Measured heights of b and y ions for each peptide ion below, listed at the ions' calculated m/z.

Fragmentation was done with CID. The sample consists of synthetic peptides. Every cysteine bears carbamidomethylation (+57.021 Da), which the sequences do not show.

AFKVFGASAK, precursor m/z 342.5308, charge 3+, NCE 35
147.113 2 y1
153.095 1 y3^2
188.613 3 y4^2
217.124 4 y5^2
218.150 2 y2
219.113 16 b2
290.658 8 y6^2
297.176 9 b5^2
305.182 16 y3
325.687 4 b6^2
347.208 6 b3
361.205 4 b7^2
376.219 7 y4
404.240 100 y8^2
404.721 37 b8^2
433.241 27 y5
446.276 5 b4
477.774 62 y9^2
580.309 3 y6
593.345 4 b5
650.366 2 b6
679.377 5 y7

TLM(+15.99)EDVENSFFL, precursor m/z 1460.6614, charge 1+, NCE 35
491.217 3 b4
606.244 10 b5
627.314 3 y5
705.312 20 b6
756.356 9 y6
834.355 27 b7
855.425 2 y7
948.398 13 b8
970.452 2 y8
1035.430 35 b9
1182.498 62 b10
1246.530 11 y10
1329.567 100 b11
1359.614 2 y11

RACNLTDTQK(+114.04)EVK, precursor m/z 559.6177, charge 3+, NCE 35
194.592 1 b3^2
228.146 7 b2
246.181 29 y2
251.613 3 b4^2
308.155 14 b5^2
309.184 2 y4^2
358.679 44 b6^2
373.214 4 y5^2
375.224 10 y3
388.176 9 b3
416.193 3 b7^2
423.738 30 y6^2
466.716 24 b8^2
481.251 21 y7^2
502.219 64 b4
530.746 3 b9^2
531.775 23 y8^2
588.317 5 y9^2
615.303 64 b5
617.362 49 y4
645.338 1 y10^2
651.815 14 b10^2
716.351 100 b6
745.420 23 y5
760.872 1 y12^2
765.870 37 b12^2
831.378 38 b7
846.468 22 y6
932.425 10 b8
961.495 40 y7
1060.484 18 b9
1062.543 20 y8

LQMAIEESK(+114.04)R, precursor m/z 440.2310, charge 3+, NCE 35
175.119 3 y1
242.150 18 b2
252.648 2 y3^2
317.169 3 y4^2
373.190 5 b3
381.691 3 y5^2
417.257 5 y2
444.228 3 b4
473.751 9 y7^2
504.289 11 y3
539.271 100 y8^2
557.312 8 b5
603.301 16 y9^2
633.331 13 y4
686.354 3 b6
762.374 6 y5
875.458 1 y6

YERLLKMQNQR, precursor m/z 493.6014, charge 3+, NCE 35
175.119 9 y1
225.111 4 b3^2
273.143 2 y4^2
281.653 1 b4^2
293.113 4 b2
303.178 8 y2
338.195 19 b5^2
402.242 21 b6^2
417.220 49 y3
449.214 17 b3
459.253 57 y7^2
467.763 35 b7^2
515.795 11 y8^2
531.792 4 b8^2
545.279 83 y4
562.298 11 b4
588.813 3 b9^2
593.846 11 y9^2
652.843 6 b10^2
658.367 20 y10^2
675.382 62 b5
676.320 100 y5
803.477 46 b6
804.414 32 y6
917.499 2 y7
934.518 2 b7

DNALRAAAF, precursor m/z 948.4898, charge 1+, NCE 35
301.114 1 b3
535.299 2 y5
570.299 7 b5
641.337 2 b6
648.383 2 y6
712.374 2 b7
719.420 3 y7
783.411 7 b8
833.463 100 y8

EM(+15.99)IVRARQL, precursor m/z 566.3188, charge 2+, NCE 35
260.160 9 y2
277.085 6 b2
371.738 28 y6^2
390.169 6 b3
416.262 9 y3
428.280 22 y7^2
436.742 47 b7^2
487.299 50 y4
500.771 31 b8^2
501.797 100 y8^2
645.339 6 b5
855.552 6 y7
872.477 6 b7